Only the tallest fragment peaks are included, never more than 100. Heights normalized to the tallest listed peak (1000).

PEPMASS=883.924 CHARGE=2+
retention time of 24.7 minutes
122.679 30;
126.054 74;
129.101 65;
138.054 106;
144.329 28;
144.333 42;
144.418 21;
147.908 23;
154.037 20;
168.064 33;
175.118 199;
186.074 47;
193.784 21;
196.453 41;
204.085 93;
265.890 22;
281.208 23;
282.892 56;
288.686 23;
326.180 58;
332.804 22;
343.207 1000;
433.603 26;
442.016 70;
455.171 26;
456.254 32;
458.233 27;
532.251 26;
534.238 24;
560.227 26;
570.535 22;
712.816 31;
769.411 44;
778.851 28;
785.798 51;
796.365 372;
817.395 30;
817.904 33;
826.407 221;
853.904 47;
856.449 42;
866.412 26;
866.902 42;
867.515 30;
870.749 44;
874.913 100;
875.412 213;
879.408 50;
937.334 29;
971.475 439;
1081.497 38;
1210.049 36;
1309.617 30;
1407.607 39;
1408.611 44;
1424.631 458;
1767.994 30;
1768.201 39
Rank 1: DALRETAVDHSNDPAR
Conf.: 99%
PTMs: none; Chemical formula: C71H115N25O28; Share of listed intensity explained: 70%; Bonds covered: 8 of 15; Protein match: T-complex protein 1 subunit beta (CCT2, A0A671W8P1); Protein positions: 139-154; Observed mass: 1765.833 Da
Explained peaks: {"y1": 175.118, "y3-NH3": 326.180, "y3": 343.207, "b4": 456.254, "y4": 458.233, "y10-H2O(2+)": 532.251, "b13(2+)": 712.816, "y7": 796.365, "y15-H2O(2+)": 817.395, "y15-H2O(2+) isotope": 817.904, "y15(2+)": 826.407, "b8": 856.449, "precursor-H2O(2+)": 874.913, "precursor-NH3(2+)": 875.412, "b9": 971.475, "y10": 1081.497, "b12": 1309.617, "b13-NH3": 1407.607, "b13-NH3 isotope": 1408.611, "b13": 1424.631}

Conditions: The analysed material came from Sparus aurata. Sample conditions: material: skin mucus; treatment: hypoxia. Enzyme used for proteolysis: trypsin. Data acquired on Q Exactive.